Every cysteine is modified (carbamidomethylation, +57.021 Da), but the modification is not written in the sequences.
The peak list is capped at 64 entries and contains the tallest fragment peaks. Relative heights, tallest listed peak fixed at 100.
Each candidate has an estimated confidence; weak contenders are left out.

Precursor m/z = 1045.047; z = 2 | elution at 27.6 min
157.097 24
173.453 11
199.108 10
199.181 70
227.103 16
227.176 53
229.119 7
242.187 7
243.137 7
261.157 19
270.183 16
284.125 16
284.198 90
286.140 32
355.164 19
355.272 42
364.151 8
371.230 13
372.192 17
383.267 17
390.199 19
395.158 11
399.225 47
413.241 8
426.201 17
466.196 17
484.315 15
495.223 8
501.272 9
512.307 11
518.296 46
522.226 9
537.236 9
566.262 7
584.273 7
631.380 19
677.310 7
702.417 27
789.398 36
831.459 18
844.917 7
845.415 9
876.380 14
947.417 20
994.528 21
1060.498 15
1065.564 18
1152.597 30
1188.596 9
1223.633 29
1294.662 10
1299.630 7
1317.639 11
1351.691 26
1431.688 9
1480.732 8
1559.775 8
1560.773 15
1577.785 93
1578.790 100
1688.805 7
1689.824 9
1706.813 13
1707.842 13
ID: IIGVEPEGAASAYEAIKENK
Probability: 0.99
Modified residues: none; Monoisotopic mass: 2088.0739 Da; Protein match: threonine ammonia-lyase (ilvA, D5RDB3); Location: 198-217; Measured neutral mass: 2088.079 Da; Residues the ladder does not order: N19-K20
Fragment ions:
| m/z | ion |
|---|---|
| 157.097 | GV internal |
| 199.108 | EP-CO internal |
| 199.181 | a2 |
| 227.103 | EP internal |
| 227.176 | b2 |
| 229.119 | VE internal |
| 242.187 | IK internal |
| 261.157 | y2 |
| 270.183 | IGV internal |
| 284.125 | PEG internal |
| 284.198 | b3 |
| 286.140 | GVE internal |
| 355.164 | PEGA internal |
| 355.272 | a4 |
| 364.151 | AYE internal |
| 371.230 | IKE internal |
| 372.192 | y3-H2O |
| 383.267 | b4 |
| 390.199 | y3 |
| 399.225 | IGVE internal |
| 426.201 | PEGAA internal |
| 484.315 | a5 |
| 501.272 | y4-NH3 |
| 512.307 | b5 |
| 518.296 | y4 |
| 631.380 | y5 |
| 702.417 | y6 |
| 789.398 | y15++ |
| 831.459 | y7 |
| 844.917 | y16-H2O++ |
| 845.415 | y16-H2O++ 13C |
| 994.528 | y8 |
| 1065.564 | y9 |
| 1152.597 | y10 |
| 1223.633 | y11 |
| 1294.662 | y12 |
| 1351.691 | y13 |
| 1480.732 | y14 |
| 1559.775 | y15-H2O |
| 1560.773 | y15-NH3 |
| 1577.785 | y15 |
| 1578.790 | y15 13C |
| 1688.805 | y16-H2O |

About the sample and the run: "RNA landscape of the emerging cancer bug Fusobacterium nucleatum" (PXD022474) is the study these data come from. Derived from Fusobacterium nucleatum subsp. nucleatum ATCC 23726. Cleavage enzyme: trypsin. Peptides were fragmented with HCD and the spectra were recorded on Orbitrap Fusion.